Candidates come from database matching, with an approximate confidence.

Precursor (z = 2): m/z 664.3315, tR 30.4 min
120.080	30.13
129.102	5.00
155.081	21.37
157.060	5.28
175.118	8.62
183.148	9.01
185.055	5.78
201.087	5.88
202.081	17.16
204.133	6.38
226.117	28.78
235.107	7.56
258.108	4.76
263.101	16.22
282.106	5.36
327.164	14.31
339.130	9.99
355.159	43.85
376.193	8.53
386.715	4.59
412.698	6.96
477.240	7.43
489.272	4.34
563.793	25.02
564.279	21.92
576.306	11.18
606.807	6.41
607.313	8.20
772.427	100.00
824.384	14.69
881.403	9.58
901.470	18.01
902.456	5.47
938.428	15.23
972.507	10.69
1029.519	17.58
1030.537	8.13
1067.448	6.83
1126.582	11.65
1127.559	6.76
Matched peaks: [(772.427, "y8"), (355.159, "int PGAE"), (226.117, "int PGA"), (563.793, "y12^2+"), (155.081, "int PG"), (901.470, "y9"), (1029.519, "y11"), (202.081, "b2"), (1126.582, "y12"), (576.306, "y6"), (972.507, "y10"), (339.130, "b4-NH3"), (175.118, "y1"), (376.193, "y4"), (201.087, "int AE"), (185.055, "b2-NH3"), (282.106, "b3-NH3"), (258.108, "int GAE"), (386.715, "y8^2+"), (489.272, "y5")]
Proposed sequence: SNPGAEPVSLSGGR
Confidence: 0.99
PTMs: none
Theoretical neutral mass: 1326.6528 Da
Intensity explained: 63%
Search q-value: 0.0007
Measured neutral mass: 1326.648 Da
Termini: one end was not made by the enzyme
Order not fixed by the main ion series: S1-N2, P7-V8, S11-G13

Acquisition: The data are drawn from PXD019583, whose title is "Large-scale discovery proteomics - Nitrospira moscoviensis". Sample organism: Nitrospira moscoviensis. Recorded for this sample: run type: fraction series; strain: M-1; genome: NZ_CP011801.1; material: cells; medium: NOB mineral salts medium with nitrite; setting: membrane bioreactor, steady state; extract: soluble protein fraction, high pH reversed-phase fractionated; fraction: high pH fraction 2. The peptides result from digestion with trypsin. What were the spectra measured on? Q Exactive.